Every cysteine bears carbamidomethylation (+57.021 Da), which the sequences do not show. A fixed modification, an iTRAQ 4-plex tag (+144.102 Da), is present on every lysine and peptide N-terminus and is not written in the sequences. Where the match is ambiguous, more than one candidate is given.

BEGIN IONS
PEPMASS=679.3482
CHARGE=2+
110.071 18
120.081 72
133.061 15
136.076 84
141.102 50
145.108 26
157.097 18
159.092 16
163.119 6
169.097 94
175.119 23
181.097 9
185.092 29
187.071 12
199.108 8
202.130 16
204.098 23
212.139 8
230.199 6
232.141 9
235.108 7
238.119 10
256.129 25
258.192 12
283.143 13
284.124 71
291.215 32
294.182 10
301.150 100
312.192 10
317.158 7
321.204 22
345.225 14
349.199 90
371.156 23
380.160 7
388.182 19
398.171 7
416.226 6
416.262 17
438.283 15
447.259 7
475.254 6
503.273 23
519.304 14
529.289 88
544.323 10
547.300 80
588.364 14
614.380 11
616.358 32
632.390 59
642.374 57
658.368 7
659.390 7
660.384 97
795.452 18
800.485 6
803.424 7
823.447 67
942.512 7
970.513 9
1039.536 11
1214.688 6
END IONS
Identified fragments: 133.061 = y1; 204.098 = y2; 301.150 = y3; 388.182 = y4; 202.130 = b1; 349.199 = b2; 547.300 = b4; 660.384 = b5; 823.447 = b6; 970.513 = b7; 187.071 = y2-17; 284.124 = y3-17; 371.156 = y4-17; 529.289 = b4-18; 642.374 = b5-18; 1039.536 = b8-18; 321.204 = a2; 519.304 = a4; 632.390 = a5; 795.452 = a6; 141.102 = internal PA-28; 157.097 = internal SP-28; 169.097 = internal PA; 181.097 = internal PT-18; 185.092 = internal SP; 199.108 = internal PT; 235.108 = internal FS; 238.119 = internal SPA-18; 256.129 = internal SPA; 294.182 = internal PTI-18; 312.192 = internal PTI; 380.160 = internal YFS-18; 398.171 = internal YFS; 475.254 = internal PTIY; 120.081 = immonium F; 136.076 = immonium Y; 145.108 = intact tag
Candidate: GFPTIYFSPAN
Confidence: firm
Modified residues: only the fixed ones | Elemental formula: C63[13C]3H92N13[15N]O17 | Theoretical neutral mass: 1356.6836 Da | Precursor error: -1.3 ppm | Taxon: Mus musculus | Measured neutral mass: 1356.682 Da

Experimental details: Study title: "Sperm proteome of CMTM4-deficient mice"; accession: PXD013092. The biological source of the sample is Mus musculus. Experimental condition: material: sperm; itraq mix: Cmtm4 knockout and wild type. Enzyme: trypsin. Spectra from Q Exactive.